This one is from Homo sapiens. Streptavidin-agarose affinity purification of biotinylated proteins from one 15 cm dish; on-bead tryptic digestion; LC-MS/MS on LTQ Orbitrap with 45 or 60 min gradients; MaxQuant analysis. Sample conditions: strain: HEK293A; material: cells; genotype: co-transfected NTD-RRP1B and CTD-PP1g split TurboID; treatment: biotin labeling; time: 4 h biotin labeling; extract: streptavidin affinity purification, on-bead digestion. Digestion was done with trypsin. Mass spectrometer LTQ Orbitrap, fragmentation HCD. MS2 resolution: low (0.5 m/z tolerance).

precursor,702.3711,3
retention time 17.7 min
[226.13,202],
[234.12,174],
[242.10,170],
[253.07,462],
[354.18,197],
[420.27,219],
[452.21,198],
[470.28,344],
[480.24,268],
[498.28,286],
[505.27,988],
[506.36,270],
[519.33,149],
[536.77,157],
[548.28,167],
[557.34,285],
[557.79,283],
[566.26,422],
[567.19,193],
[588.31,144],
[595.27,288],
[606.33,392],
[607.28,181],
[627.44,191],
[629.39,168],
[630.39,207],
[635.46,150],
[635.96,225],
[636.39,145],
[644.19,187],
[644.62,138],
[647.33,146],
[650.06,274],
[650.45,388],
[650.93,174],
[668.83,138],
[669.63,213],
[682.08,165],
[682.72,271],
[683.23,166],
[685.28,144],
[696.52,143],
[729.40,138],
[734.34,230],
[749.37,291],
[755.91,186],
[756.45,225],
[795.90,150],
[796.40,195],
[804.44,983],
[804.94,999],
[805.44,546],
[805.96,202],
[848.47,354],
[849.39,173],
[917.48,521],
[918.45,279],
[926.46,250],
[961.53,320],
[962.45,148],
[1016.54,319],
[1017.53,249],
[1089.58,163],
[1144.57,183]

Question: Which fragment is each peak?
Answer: y16 2+ (804.94); y5 (505.27); b10 (917.48); y5 2+ (253.07); y6 (606.33); y8 (848.47); a5 (470.28); y9 (961.53); b11 (1016.54); b8 (749.37); b6 (595.27); b5 (498.28); b10 iso1 (918.45); y5 iso1 (506.36); b5-H2O (480.24); b11 iso1 (1017.53); y7 (734.34); y12 2+ (630.39); y15 2+ (755.91); b12 (1144.57); y6 iso1 (607.28); y2 (234.12); b3-H2O (242.10); b13 2+ (629.39); y10 (1089.58); y9 iso1 (962.45); y6-H2O (588.31); p-H2O 3+ (696.52)

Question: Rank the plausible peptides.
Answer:
1. STATHPPGPAVQLNKTPSSSK | 0.99

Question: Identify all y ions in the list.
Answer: y2, y5, y6, y7, y8, y9, y10, y12, y15 and y16.

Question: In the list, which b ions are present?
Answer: b5, b6, b8, b10, b11, b12 and b13.